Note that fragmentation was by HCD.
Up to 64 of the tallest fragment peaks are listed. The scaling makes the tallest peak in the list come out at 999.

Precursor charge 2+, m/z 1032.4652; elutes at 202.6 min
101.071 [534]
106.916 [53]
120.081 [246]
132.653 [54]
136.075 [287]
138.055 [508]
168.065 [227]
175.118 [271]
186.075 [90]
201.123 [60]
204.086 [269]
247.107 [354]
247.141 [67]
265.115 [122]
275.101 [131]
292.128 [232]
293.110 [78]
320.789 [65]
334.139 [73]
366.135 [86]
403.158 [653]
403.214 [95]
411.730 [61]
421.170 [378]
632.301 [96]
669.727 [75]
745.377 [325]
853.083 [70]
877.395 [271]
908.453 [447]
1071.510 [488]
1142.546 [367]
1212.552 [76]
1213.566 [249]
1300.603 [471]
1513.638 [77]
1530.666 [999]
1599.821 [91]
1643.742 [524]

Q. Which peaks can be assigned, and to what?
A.
y1 +R 175.12
y5 632.30
y6 +L 745.38
y7 +Y 908.45
y8 +Y 1071.51
y9 +A 1142.55
y10 +A 1213.57
y11 +S 1300.60
y13 +N(deam)D 1530.67
y14 +L 1643.74
b2 +EY 293.11
b3 +Q 421.17
y13-NH3 1513.64
y15-H2O++ 877.40
b2-H2O 275.10
b3-H2O 403.16
a2 265.12
int YQ 292.13
immonium Q 101.07
immonium Y 136.08

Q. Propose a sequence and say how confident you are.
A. EYQLN(deam)DSAAYYLNDLDR
Confidence: very strong

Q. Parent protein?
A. Guanine nucleotide-binding protein G(t) subunit alpha-3 (GNAT3, A8MTJ3), residues 145 to 161; number of other genes with the same peptide: 1.

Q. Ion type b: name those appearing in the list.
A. b2 and b3.

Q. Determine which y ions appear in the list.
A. y1, y5, y6, y7, y8, y9, y10, y11, y13 and y14.